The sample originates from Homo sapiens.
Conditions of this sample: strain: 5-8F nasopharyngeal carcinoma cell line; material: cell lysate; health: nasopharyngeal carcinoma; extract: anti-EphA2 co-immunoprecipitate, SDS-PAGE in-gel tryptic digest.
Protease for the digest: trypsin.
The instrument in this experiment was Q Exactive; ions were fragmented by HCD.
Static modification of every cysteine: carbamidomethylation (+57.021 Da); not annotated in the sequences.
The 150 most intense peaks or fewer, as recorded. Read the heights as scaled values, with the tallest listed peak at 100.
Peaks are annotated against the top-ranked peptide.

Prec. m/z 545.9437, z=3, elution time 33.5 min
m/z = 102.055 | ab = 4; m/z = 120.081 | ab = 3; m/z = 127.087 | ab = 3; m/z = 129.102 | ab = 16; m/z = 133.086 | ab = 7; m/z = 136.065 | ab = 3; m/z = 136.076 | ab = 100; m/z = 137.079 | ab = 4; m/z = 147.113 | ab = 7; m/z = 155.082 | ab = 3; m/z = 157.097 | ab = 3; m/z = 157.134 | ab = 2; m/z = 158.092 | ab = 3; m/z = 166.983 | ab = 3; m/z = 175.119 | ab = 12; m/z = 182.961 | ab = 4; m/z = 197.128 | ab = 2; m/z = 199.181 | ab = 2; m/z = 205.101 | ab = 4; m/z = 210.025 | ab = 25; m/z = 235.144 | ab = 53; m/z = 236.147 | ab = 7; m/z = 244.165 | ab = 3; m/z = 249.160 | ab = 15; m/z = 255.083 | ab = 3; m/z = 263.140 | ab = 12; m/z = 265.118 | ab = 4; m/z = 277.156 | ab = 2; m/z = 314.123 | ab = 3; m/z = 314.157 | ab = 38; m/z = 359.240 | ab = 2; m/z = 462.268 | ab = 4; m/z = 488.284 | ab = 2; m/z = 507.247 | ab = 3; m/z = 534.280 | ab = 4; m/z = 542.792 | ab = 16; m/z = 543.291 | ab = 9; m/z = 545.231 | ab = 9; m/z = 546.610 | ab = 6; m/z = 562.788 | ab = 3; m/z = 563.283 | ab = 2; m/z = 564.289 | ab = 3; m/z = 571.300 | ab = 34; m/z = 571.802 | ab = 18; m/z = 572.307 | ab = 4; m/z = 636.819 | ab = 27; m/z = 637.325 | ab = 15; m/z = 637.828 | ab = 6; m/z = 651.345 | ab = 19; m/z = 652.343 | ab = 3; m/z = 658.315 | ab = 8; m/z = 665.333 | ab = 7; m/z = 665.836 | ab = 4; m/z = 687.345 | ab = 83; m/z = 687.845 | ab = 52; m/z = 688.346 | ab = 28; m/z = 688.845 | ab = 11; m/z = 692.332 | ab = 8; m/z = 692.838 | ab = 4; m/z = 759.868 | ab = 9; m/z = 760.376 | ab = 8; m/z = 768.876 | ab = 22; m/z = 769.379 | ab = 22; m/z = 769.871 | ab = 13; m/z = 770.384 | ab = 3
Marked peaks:
m/z 175.119: y1
m/z 462.268: y4
m/z 542.792: y9(2+)
m/z 571.300: y10(2+)
m/z 636.819: y11(2+)
m/z 687.345: y12(2+)
m/z 768.876: y13(2+)
m/z 263.140: b2
m/z 158.092: y1-NH3
m/z 534.280: y9-NH3(2+)
m/z 562.788: y10-NH3(2+)
m/z 759.868: y13-H2O(2+)
m/z 507.247: b9-H2O(2+)
m/z 235.144: a2
m/z 127.087: internal-GP-CO
m/z 155.082: internal-GP
m/z 265.118: internal-YT
m/z 102.055: Imm-E
m/z 136.076: Imm-Y
m/z 137.079: Imm-Y isotope
m/z 236.147: a2 isotope
m/z 543.291: y9(2+) isotope
m/z 571.802: y10(2+) isotope
m/z 572.307: y10(2+) 2nd isotope
m/z 637.325: y11(2+) isotope
m/z 637.828: y11(2+) 2nd isotope
m/z 687.845: y12(2+) isotope
m/z 688.346: y12(2+) 2nd isotope
m/z 688.845: y12(2+) 3rd isotope
m/z 760.376: y13-H2O(2+) isotope
m/z 769.379: y13(2+) isotope
Ranking:
* VYTMGPPREE(me)LSSR: 40%
* VYTMGPPRE(me)ELSSR: 40%
* VYTMGPPR(me)EELSSR: 10%